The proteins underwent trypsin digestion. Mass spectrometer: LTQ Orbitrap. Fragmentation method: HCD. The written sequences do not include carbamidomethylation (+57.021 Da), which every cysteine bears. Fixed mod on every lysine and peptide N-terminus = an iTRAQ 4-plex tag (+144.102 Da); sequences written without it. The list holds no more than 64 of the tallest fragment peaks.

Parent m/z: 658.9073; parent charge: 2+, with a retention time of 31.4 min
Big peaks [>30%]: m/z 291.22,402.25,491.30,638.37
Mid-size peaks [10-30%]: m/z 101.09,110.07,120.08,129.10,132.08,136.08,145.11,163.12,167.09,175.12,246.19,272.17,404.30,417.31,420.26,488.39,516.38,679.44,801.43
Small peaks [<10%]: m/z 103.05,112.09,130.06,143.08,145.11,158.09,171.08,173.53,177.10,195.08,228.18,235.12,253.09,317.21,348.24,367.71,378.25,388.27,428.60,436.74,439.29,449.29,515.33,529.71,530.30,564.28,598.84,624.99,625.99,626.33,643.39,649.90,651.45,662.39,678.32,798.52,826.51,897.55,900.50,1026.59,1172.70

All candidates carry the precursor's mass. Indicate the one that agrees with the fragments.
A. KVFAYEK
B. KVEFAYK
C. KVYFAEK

The answer is C. The b and y ion matches total 8 for A, 6 for B and 12 for C.

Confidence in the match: 0.90
Explained peaks: 120.08 (F immonium), 136.08 (Y immonium), 291.22 (y1), 402.25 (y2-18), 417.31 (b1), 420.26 (y2), 488.39 (a2), 491.30 (y3), 516.38 (b2), 638.37 (y4), 649.90 (p-18^2), 651.45 (a3), 679.44 (b3), 798.52 (a4), 801.43 (y5), 826.51 (b4), 897.55 (b5), 900.50 (y6), 1026.59 (b6)